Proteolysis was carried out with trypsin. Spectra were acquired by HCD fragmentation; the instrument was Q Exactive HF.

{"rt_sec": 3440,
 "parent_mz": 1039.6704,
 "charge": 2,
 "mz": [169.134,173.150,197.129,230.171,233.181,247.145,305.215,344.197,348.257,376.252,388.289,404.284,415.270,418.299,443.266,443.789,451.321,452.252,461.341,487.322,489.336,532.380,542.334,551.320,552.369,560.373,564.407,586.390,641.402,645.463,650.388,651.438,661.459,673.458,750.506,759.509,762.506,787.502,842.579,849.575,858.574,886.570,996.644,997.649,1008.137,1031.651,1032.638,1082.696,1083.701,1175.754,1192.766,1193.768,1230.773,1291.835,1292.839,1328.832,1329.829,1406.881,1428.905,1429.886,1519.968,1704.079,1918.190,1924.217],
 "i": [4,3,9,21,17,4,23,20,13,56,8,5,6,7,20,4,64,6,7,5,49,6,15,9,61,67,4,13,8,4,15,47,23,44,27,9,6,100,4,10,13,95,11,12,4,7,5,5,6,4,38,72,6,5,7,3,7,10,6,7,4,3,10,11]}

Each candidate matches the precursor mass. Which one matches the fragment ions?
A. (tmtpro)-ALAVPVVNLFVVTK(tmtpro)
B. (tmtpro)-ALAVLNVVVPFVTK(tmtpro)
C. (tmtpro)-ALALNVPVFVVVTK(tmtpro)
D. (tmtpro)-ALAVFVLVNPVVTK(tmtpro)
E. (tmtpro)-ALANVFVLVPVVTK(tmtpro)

C - (tmtpro)-ALALNVPVFVVVTK(tmtpro). b and y ions matched: 8 for A, 8 for B, 16 for C, 8 for D and 8 for E.

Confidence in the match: 99%
Peak identities: y1 at 451.321, y2 at 552.369, y3 at 651.438, y4 at 750.506, y5 at 849.575, y6 at 996.644, y8 at 1192.766, y9 at 1291.835, b1 at 376.252, b2 at 489.336, b3 at 560.373, b4 at 673.458, b5 at 787.502, b6 at 886.570, b8 at 1082.696, b10 at 1328.832, a1 at 348.257, a2 at 461.341, a3 at 532.380, a4 at 645.463, a5 at 759.509, a6 at 858.574, int VP-CO at 169.134, int VP at 197.129, int VF at 247.145, int PVF at 344.197, int VPVF at 443.266, int PVFVV at 542.334, int PVFVVV at 641.402, cleaved tag at 305.215, y6 M+1 at 997.649, b8 M+1 at 1083.701, y9 M+1 at 1292.839